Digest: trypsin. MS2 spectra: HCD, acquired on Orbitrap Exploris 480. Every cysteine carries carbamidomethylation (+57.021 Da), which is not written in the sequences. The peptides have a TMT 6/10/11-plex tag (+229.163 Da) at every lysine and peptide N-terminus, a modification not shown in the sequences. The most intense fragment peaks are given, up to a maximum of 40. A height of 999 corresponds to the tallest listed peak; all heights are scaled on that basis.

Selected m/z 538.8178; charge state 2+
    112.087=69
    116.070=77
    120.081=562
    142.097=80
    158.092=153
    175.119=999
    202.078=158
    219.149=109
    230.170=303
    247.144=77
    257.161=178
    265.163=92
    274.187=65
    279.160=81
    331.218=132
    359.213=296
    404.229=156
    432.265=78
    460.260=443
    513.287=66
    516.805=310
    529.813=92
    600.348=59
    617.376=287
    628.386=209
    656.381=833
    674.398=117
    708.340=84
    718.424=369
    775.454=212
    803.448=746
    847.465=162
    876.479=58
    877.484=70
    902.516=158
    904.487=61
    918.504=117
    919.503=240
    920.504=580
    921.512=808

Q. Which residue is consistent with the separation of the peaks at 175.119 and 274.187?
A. Taking the difference yields 99.068, in agreement with valine (V), residue mass 99.068.

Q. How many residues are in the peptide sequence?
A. 7 amino acid residues.

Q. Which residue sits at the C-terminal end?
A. Residue: arginine (R).

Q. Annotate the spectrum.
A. 175.12 [y1 +R] | 274.19 [y2 +V] | 617.38 [y5 +PVF] | 718.42 [y6 +T] | 359.21 [b1 +E] | 460.26 [b2 +T] | 656.38 [b4 +PV] | 803.45 [b5 +F] | 902.52 [b6 +V] | 158.09 [y1-NH3] | 257.16 [y2-NH3] | 404.23 [y3-NH3] | 600.35 [y5-NH3] | 331.22 [a1] | 432.27 [a2] | 628.39 [a4] | 775.45 [a5] | 529.81 [p-H2O(2+)] | 219.15 [VF-CO internal] | 247.14 [VF internal] | 112.09 [imm. R-NH3] | 120.08 [imm. F] | 230.17 [cleaved tag]

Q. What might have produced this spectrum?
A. ETPVFVR (confidence 98%)

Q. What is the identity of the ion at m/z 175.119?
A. The peak at m/z 175.119 is assigned to y1, which represents the last residue (R), charge 1+.